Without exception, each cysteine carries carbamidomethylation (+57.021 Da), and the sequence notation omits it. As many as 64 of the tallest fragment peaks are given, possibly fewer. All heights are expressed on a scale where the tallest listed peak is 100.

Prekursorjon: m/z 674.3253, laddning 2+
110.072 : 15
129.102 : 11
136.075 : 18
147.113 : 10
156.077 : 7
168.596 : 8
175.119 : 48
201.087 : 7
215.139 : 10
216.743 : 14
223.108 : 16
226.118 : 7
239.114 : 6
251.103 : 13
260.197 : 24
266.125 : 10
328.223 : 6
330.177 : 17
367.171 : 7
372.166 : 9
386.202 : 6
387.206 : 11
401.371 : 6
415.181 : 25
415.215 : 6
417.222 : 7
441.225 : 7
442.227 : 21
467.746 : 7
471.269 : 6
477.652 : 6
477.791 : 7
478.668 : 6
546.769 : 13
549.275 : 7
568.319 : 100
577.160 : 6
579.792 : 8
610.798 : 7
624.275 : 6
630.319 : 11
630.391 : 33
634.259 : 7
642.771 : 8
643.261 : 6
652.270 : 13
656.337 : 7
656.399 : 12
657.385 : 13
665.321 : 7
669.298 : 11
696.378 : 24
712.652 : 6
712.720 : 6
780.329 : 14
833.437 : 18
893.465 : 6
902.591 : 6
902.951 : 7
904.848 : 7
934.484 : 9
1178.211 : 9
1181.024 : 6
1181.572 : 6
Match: SYYTHQPPAQR (confident)
PTMs: none; Chemical formula: C60H86N18O18; Mass error: -0.5 ppm; Share of listed intensity explained: 46%; Cleavages seen: 7 of 10; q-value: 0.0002; From protein: Cap1-related protein (A0A0F7SH33)
Ion assignments:
Imm-H: 110.072
Imm-Y: 136.075
y1: 175.119
a2: 223.108
int(QP): 226.118
int(TH): 239.114
b2: 251.103
int(HQ): 266.125
int(THQ): 367.171
y7++: 417.222
y8++: 467.746
y4: 471.269
y9++: 549.275
y5: 568.319
a5: 624.275
b5-H2O: 634.259
b5: 652.270
precursor-H2O++: 665.321
y6: 696.378
b6: 780.329
y7: 833.437
y8: 934.484

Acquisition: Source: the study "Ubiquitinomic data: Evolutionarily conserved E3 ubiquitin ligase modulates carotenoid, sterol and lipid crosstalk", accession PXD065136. Sample origin: Phaffia rhodozyma. Experimental condition: strain: CBS 6938; genotype: wild type; material: cells; time: 12 h culture; extract: K-ε-GG ubiquitin remnant peptide enrichment. Enzyme used for proteolysis: trypsin. Mass spectrometer: Q Exactive HF-X. Fragmentation method: HCD.